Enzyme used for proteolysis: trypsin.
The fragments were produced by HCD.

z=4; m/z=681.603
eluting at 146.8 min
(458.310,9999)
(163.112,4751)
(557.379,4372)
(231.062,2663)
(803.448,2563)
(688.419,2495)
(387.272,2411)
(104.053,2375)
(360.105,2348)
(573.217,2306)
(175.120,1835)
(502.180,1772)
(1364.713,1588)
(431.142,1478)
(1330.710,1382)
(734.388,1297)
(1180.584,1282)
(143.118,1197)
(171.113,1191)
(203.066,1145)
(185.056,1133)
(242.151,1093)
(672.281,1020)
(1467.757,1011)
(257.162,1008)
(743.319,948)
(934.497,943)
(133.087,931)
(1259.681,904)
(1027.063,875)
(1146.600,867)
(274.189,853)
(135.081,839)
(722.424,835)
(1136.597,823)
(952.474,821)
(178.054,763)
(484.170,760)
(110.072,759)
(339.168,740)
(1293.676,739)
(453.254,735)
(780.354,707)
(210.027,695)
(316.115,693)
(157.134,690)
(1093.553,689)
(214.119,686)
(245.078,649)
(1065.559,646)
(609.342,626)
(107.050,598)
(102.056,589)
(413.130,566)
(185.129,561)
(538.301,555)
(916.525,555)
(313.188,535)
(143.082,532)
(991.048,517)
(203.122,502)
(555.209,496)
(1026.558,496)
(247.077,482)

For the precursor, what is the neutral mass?
That works out to 2722.383 Da: (m/z − 1.00728) × 4.

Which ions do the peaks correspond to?
175.120 is y(1) +R; 274.189 is y(2) +V; 387.272 is y(3) +I; 458.310 is y(4) +A; 557.379 is y(5) +V; 688.419 is y(6) +M; 803.448 is y(7) +D; 916.525 is y(8) +L; 1259.681 is y(11) +LDD; 1330.710 is y(12) +A; 1467.757 is y(13) +H; 734.388 is y(13)^2; 934.497 is y(17)^2; 991.048 is y(18)^2 +L; 1026.558 is y(19)^2 +A; 231.062 is b(2) +DD; 360.105 is b(3) +E; 431.142 is b(4) +A; 502.180 is b(5) +A; 573.217 is b(6) +A; 672.281 is b(7) +V; 743.319 is b(8) +A; 257.162 is y(2)-NH3; 413.130 is b(4)-H2O; 484.170 is b(5)-H2O; 555.209 is b(6)-H2O; 203.066 is a(2); 143.082 is AA internal; 143.118 is AV-CO internal; 157.134 is AL-CO internal; 171.113 is AV internal; 185.129 is AL internal; 214.119 is AAA internal; 242.151 is AAV internal; 245.078 is DE internal; 247.077 is DM internal; 313.188 is AAAV internal; 316.115 is DEA internal; 102.056 is imm(E); 104.053 is imm(M); 110.072 is imm(H); 1027.063 is y(19)^2 M+1

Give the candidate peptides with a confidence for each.
DDEAAAVALSSLIHALDDLDMVAIVR (prob. 99%)

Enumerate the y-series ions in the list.
y1, y2, y3, y4, y5, y6, y7, y8, y11, y12, y13, y17, y18 and y19.

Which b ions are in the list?
b2, b3, b4, b5, b6, b7 and b8.

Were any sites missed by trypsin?
None.

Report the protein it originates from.
X-ray repair cross-complementing protein 5 (XRCC5, P13010), residues 369 to 394.